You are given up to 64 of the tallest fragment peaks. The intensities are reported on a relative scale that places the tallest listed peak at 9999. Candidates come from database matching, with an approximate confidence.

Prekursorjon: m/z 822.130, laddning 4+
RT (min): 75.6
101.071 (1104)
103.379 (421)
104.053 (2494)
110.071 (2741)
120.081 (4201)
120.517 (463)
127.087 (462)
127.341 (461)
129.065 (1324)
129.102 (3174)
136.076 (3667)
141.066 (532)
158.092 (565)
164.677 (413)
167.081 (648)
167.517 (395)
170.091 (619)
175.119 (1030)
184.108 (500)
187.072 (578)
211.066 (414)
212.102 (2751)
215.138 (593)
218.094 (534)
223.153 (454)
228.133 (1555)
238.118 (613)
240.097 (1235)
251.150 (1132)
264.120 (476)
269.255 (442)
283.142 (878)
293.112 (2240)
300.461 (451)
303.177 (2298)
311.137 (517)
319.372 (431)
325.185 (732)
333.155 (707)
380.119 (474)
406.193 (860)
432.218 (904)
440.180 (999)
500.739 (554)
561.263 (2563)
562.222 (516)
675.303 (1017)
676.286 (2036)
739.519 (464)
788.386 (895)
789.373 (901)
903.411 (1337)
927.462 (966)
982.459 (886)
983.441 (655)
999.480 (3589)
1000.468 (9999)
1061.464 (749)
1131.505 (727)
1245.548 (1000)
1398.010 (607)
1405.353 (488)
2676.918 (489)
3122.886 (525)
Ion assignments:
mz,ion
175.119,y1 +R
303.177,y2 +Q
432.218,y3 +E
561.263,y4 +E
676.286,y5 +N[+0.9840]
789.373,y6 +L
903.411,y7 +N
1000.468,y8 +P
500.739,y8²⁺
1131.505,y9 +M
1245.548,y10 +N
187.072,b2 +AD
562.222,b5 +NNF
1061.464,b9
158.092,y1-NH3
982.459,y8-H2O
983.441,y8-NH3
184.108,int. PN-CO
212.102,int. PN
228.133,int. LN
283.142,int. FY-CO
293.112,int. YE
311.137,int. FY
325.185,int. PNL
333.155,int. NAF
406.193,int. YEI
440.180,int. FYE
101.071,immonium Q
104.053,immonium M
120.081,immonium F
136.076,immonium Y
Best candidate: ADNNFNKEQQNAFYEILNMPNLN[+0.9840]EEQR at M+1 (likely, 80%)
Measured neutral mass: 3284.491 Da (M+1 peak)

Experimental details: Sample species: Mus musculus. The sample: strain: Fh1fl/fl cell line; material: cells; genotype: wild type (Fh1 floxed); time: 48 hours culture; extract: RIME immunoprecipitation, on-bead tryptic digest. The protein sample was treated with trypsin for digestion. Note that the data were acquired on Q Exactive HF with HCD fragmentation.